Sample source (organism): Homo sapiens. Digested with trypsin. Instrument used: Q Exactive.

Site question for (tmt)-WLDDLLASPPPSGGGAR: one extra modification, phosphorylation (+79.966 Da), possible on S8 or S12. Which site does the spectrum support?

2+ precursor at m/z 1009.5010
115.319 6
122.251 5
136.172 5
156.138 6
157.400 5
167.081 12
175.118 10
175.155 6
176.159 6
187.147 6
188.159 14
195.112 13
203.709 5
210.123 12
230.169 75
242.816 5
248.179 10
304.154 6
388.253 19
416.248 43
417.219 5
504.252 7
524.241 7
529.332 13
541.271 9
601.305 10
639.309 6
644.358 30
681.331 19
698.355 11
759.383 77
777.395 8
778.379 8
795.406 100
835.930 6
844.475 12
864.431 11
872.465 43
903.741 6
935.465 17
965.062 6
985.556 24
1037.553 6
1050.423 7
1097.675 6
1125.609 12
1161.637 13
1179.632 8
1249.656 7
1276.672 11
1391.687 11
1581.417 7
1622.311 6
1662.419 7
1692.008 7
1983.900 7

(tmt)-WLDDLLAS(ph)PPPSGGGAR, with S8 as the site. On the basis of y7 at 601.305, y8 at 698.355 and y9 at 795.406, the site that fits is S8, not S12.

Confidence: firm, 99%
Assignments:
175.118  y1
195.112  int(PP)
230.169  tag ion
388.253  a1
416.248  b1
417.219  y5
504.252  y6
529.332  b2
601.305  y7
644.358  b3
681.331  y8-17
698.355  y8
759.383  b4
777.395  y9-18
778.379  y9-17
795.406  y9
844.475  a5
864.431  y10-98
872.465  b5
935.465  y11-98
985.556  b6
1125.609  b8-98
1161.637  y13-98
1276.672  y14-98
1391.687  y15-98